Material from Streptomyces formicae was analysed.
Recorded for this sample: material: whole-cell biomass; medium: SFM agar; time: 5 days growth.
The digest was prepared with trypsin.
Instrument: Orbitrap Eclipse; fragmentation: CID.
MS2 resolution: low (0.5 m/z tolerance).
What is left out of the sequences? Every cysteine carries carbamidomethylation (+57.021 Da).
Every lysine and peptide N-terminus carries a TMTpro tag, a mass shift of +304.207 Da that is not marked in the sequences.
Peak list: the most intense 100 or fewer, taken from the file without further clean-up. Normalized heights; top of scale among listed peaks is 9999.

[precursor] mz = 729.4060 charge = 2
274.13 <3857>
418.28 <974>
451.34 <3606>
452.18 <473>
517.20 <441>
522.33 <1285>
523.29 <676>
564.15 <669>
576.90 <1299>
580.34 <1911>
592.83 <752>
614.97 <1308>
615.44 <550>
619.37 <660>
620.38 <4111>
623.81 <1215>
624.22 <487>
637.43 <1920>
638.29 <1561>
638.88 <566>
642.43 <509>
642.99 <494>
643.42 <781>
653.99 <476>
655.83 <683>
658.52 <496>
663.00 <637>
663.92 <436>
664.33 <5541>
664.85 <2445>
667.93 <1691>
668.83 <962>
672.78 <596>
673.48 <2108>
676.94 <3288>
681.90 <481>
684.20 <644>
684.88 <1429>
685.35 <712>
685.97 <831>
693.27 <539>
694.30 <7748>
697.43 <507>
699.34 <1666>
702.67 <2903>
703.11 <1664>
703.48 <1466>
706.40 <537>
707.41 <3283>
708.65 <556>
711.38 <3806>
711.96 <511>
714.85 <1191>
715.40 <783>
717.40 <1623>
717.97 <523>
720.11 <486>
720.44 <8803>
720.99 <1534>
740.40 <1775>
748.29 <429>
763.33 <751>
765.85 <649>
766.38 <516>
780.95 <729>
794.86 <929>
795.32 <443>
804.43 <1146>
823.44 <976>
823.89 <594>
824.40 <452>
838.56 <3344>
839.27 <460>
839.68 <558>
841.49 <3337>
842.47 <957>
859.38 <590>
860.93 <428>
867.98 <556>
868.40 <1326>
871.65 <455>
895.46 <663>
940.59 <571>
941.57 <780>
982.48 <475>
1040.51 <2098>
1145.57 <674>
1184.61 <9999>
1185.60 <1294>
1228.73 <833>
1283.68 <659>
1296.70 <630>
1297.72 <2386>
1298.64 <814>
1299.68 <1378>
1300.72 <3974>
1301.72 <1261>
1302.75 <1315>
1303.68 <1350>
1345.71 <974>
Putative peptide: ISDLAHGADVR [0.90]
Modifications: only the fixed ones
Elemental formula: C56[13C]7H105N17[15N]2O20
Matched intensity: 26%
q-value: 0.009
Fragment assignments: y2 274.13 | y5 517.20 | y8 838.56 | y10 1040.51 | b1 418.28 | b3 620.38 | b5 804.43 | b6 941.57 | b9 1184.61 | b10 1283.68 | b4-H2O 715.40 | prec-H2O^2+ 720.44 | b9 iso1 1185.60